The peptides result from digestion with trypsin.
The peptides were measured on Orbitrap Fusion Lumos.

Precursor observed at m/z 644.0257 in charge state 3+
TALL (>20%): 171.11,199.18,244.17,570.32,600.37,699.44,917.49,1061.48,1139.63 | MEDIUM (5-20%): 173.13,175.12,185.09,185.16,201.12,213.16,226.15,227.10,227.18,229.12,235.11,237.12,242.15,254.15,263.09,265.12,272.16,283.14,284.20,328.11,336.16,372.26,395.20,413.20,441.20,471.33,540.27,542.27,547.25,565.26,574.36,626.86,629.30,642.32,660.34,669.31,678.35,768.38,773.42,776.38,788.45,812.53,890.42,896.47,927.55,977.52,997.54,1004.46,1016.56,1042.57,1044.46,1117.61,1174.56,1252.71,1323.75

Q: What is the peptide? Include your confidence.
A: IGATTYALPDDLVEVKPK - 99%

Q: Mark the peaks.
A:
171.11,b2+
226.15,y2-H2O+
242.15,b3+
244.17,y2+
328.11,int PDD
336.16,int TYA
372.26,y3+
441.20,int LPDD
471.33,y4+
540.27,int PDDLV
570.32,y10++
600.37,y5+
626.86,y11++
660.34,b7-H2O+
669.31,int PDDLVE
678.35,b7+
699.44,y6+
773.42,b8-H2O+
812.53,y7+
927.55,y8+
1042.57,y9+
1139.63,y10+
1252.71,y11+
1323.75,y12+
Likely interfering peptide: LIGNNFSFGYR, 2+, precursor 644.33. Ions: y1+ 175.12, b2+ 227.18, b3+ 284.20, y3+ 395.20, y4+ 542.27, y5+ 629.30, y6+ 776.38, y7+ 890.42, y8+ 1004.46, y9+ 1061.48, y10+ 1174.56